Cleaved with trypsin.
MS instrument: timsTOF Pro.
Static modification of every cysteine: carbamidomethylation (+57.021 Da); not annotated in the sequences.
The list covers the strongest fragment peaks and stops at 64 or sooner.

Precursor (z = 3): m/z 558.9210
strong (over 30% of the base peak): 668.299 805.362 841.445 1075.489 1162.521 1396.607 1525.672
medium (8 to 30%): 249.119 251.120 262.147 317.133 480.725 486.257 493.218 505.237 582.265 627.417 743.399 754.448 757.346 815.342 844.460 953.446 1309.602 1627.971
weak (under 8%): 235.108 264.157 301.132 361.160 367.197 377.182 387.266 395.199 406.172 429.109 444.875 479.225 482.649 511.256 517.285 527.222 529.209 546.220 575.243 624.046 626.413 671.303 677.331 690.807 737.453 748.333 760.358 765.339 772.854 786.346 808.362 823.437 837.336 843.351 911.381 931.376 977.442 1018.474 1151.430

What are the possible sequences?
MFSFSGNVHYQDSR
Conf.: firm

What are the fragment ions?
262.147 [y2], 377.182 [y3], 505.237 [y4], 668.299 [y5], 805.362 [y6], 1018.474 [y8], 1075.489 [y9], 1162.521 [y10], 1309.602 [y11], 1396.607 [y12], 1525.672 [y13-H2O], 251.120 [a2], 235.108 [int(FS)], 301.132 [int(HY)], 406.172 [int(FSGN)]